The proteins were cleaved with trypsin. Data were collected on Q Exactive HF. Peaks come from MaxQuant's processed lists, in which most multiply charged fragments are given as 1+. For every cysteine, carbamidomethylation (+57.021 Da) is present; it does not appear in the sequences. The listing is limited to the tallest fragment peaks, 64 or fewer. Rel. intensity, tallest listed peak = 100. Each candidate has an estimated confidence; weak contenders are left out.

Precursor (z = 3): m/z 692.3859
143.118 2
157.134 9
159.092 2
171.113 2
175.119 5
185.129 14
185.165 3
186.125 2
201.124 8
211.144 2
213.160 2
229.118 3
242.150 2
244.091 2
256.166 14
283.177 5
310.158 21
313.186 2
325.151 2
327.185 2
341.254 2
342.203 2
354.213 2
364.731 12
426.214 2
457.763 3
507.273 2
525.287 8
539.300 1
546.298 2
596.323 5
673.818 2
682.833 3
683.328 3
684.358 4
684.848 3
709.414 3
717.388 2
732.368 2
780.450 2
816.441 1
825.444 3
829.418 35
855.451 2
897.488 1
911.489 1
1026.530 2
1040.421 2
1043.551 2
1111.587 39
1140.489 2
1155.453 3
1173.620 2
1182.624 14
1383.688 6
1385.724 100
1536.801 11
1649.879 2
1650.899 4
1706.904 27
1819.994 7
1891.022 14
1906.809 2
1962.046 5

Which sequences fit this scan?
LAALGLK(+226.08)APGKPGETAAQR - good, 90%

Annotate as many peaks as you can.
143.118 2 int LG-CO
157.134 9 a2
159.092 2 unassigned
171.113 2 int LG
175.119 5 y1
185.129 14 b2
185.165 3 unassigned
186.125 2 int GK
201.124 8 unassigned
211.144 2 unassigned
213.160 2 unassigned
229.118 3 unassigned
242.150 2 int ALG
244.091 2 unassigned
256.166 14 b3
283.177 5 int PGK
310.158 21 unassigned
313.186 2 int AALG
325.151 2 unassigned
327.185 2 unassigned
341.254 2 unassigned
342.203 2 unassigned
354.213 2 int APGK
364.731 12 unassigned
426.214 2 int K(+226.08)A
457.763 3 unassigned
507.273 2 unassigned
525.287 8 int GLK(+226.08)
539.300 1 int LK(+226.08)A
546.298 2 y5
596.323 5 int GLK(+226.08)A
673.818 2 unassigned
682.833 3 unassigned
683.328 3 unassigned
684.358 4 unassigned
684.848 3 unassigned
709.414 3 unassigned
717.388 2 unassigned
732.368 2 y7
780.450 2 unassigned
816.441 1 y14-H2O++
825.444 3 y14++
829.418 35 y8
855.451 2 unassigned
897.488 1 unassigned
911.489 1 unassigned
1026.530 2 unassigned
1040.421 2 unassigned
1043.551 2 unassigned
1111.587 39 y11
1140.489 2 unassigned
1155.453 3 unassigned
1173.620 2 unassigned
1182.624 14 y12
1383.688 6 unassigned
1385.724 100 unassigned
1536.801 11 y13
1649.879 2 y14
1650.899 4 unassigned
1706.904 27 y15
1819.994 7 y16
1891.022 14 y17
1906.809 2 unassigned
1962.046 5 y18

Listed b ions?
b2 and b3.

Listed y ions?
y1, y5, y7, y8, y11, y12, y13, y14, y15, y16, y17 and y18.

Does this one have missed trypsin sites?
Zero.

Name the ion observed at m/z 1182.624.
m/z 1182.624 is labelled y12, which refers to the last 12 residues (APGKPGETAAQR), charge 1+.